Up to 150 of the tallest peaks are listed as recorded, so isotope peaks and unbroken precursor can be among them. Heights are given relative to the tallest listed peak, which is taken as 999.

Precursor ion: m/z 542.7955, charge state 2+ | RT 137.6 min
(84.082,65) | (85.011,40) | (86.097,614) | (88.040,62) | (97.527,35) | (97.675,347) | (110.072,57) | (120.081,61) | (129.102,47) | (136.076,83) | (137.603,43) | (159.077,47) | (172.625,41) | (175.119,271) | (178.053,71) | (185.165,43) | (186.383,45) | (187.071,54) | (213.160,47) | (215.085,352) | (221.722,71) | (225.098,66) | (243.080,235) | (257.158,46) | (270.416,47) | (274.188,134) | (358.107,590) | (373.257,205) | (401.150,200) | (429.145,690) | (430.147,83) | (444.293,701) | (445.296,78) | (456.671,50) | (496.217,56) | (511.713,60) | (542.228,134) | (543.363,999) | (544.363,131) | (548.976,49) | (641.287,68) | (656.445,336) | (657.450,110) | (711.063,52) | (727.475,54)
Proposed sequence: C(+39.99)VDALVAVVR (prob. 0.75)
Peak labels: 175.119 = y_1+; 274.188 = y_2+; 373.257 = y_3+; 444.293 = y_4+; 656.445 = y_6+; 727.475 = y_7+; 243.080 = b_2+; 358.107 = b_3+; 429.145 = b_4+; 257.158 = y_2-NH3+; 215.085 = a_2+; 401.150 = a_4+; 159.077 = int(DA-CO); 185.165 = int(LV-CO); 187.071 = int(DA); 213.160 = int(LV); 86.097 = Imm-L/I; 88.040 = Imm-D; 430.147 = b_4+ isotope; 445.296 = y_4+ isotope; 657.450 = y_6+ isotope

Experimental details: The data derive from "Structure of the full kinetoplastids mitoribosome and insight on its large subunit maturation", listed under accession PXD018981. The study covers Leishmania tarentolae and Trypanosoma cruzi cruzi. The digestion used trypsin. Instrument = Q Exactive; fragmentation = HCD.